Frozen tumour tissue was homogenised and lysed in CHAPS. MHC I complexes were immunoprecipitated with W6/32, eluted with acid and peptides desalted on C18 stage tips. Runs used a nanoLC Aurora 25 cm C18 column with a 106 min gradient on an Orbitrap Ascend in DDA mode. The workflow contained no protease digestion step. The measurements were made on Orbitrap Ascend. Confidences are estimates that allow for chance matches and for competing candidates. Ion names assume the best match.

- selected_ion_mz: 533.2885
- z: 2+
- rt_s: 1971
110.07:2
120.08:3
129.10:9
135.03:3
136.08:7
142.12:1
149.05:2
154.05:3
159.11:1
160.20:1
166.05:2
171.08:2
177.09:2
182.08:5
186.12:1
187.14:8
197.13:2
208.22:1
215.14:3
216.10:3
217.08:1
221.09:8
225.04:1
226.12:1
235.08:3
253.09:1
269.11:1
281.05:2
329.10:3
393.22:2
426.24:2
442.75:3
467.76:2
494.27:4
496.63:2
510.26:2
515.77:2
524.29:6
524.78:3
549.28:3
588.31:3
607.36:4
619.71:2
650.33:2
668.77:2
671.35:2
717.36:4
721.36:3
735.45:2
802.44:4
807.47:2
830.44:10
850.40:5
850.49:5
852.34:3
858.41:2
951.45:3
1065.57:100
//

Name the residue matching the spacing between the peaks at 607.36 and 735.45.
Taking the difference yields 128.09, in agreement with lysine (K), residue mass 128.09.

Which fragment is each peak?
y1	182.08
y4	494.27
y5	607.36
y6	735.45
b2	216.10
b7²⁺	393.22
b8²⁺	442.75
p-H2O²⁺	524.29
p-NH3²⁺	524.78
p	1065.57
imm Y	136.08

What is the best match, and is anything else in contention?
#1 SQDKLGRVY: 0.99

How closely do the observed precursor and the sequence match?
m/z (calc) = 533.2880; error = +0.9 ppm.

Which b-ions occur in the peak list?
b2, b7 and b8.

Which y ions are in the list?
y1, y4, y5 and y6.